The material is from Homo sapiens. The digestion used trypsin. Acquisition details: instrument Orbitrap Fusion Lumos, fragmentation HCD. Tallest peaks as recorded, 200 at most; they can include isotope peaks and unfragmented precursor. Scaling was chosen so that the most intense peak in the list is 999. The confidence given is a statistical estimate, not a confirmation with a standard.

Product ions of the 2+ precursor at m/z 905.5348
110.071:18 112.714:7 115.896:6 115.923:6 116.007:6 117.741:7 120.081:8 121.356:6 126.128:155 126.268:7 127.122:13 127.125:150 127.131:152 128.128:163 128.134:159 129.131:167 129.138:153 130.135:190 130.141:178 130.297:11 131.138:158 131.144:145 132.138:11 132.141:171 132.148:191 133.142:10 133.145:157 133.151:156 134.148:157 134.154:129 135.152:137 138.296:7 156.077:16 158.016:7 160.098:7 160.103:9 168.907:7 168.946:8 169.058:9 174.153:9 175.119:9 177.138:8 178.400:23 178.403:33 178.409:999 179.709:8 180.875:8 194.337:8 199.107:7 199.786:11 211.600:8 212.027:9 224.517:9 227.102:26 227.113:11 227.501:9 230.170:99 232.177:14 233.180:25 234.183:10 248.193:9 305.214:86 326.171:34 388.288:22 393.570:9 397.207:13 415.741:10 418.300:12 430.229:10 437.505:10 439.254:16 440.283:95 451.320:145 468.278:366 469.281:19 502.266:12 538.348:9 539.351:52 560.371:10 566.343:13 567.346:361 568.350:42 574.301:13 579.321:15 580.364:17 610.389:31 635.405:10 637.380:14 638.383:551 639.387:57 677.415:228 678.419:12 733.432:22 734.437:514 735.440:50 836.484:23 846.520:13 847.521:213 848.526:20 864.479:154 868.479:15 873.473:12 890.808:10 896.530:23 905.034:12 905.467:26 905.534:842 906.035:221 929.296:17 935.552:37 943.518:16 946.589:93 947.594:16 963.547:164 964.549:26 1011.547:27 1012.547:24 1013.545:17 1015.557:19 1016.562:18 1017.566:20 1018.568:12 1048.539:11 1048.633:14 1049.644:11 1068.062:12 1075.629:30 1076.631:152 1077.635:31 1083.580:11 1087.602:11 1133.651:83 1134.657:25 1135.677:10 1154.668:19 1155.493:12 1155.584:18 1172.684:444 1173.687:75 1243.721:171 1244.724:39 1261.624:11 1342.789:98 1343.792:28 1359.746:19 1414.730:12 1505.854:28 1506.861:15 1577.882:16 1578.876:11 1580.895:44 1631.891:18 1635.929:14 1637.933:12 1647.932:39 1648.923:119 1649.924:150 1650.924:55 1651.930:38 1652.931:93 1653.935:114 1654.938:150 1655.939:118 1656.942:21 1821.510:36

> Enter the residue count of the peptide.
The peptide has 11 residues.

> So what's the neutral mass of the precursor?
M = (m/z − 1.00728) × 2 = 1809.055 Da.

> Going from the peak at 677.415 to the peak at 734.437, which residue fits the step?
A gap of 57.022 fits glycine (G), residue mass 57.021.

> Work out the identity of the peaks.
451.320 is y1 | 580.364 is y2 | 677.415 is y3 | 734.437 is y4 | 847.521 is y5 | 946.589 is y6 | 1075.629 is y7 | 1172.684 is y8 | 1243.721 is y9 | 1342.789 is y10 | 468.278 is b1 | 567.346 is b2 | 638.383 is b3 | 864.479 is b5 | 963.547 is b6 | 1076.631 is b7 | 1133.651 is b8 | 1359.746 is b10 | 1154.668 is y8-18 | 440.283 is a1 | 539.351 is a2 | 610.389 is a3 | 836.484 is a5 | 935.552 is a6 | 1048.633 is a7 | 896.530 is parent-18^2+ | 905.534 is parent^2+ | 199.107 is internal PE-28 | 227.102 is internal PE | 326.171 is internal PEV | 397.207 is internal VAPE | 439.254 is internal PEVL | 305.214 is cleaved tag | 126.128 is reporter | 127.122 is reporter | 127.125 is reporter | 127.131 is reporter | 128.128 is reporter | 128.134 is reporter | 129.131 is reporter | 129.138 is reporter | 130.135 is reporter | 130.141 is reporter | 131.138 is reporter | 131.144 is reporter | 132.138 is reporter | 132.141 is reporter | 132.148 is reporter | 133.142 is reporter | 133.145 is reporter | 133.151 is reporter | 134.148 is reporter | 134.154 is reporter | 135.152 is reporter | 469.281 is b1 M+1 | 568.350 is b2 M+1 | 639.387 is b3 M+1 | 678.419 is y3 M+1 | 735.440 is y4 M+1 | 848.526 is y5 M+1 | 906.035 is parent^2+ M+1 | 947.594 is y6 M+1 | 964.549 is b6 M+1 | 1049.644 is a7 M+1 | 1077.635 is b7 M+1 | 1134.657 is b8 M+1 | 1173.687 is y8 M+1 | 1244.724 is y9 M+1 | 1343.792 is y10 M+1

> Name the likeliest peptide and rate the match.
{"(+304.21)-YVAPEVLGPEK(+304.21)": "99%"}

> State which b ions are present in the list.
b1, b2, b3, b5, b6, b7, b8 and b10.

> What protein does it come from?
MAP kinase-activated protein kinase 2 (MAPKAPK2, P49137), residues 229 to 239 (shared; other genes: 1).

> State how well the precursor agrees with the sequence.
Theoretical m/z 905.5339; mass error +0.9 ppm.

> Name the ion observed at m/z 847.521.
m/z: 847.521 | Ion: y5 | Description: the last 5 residues (LGPEK), charge 1+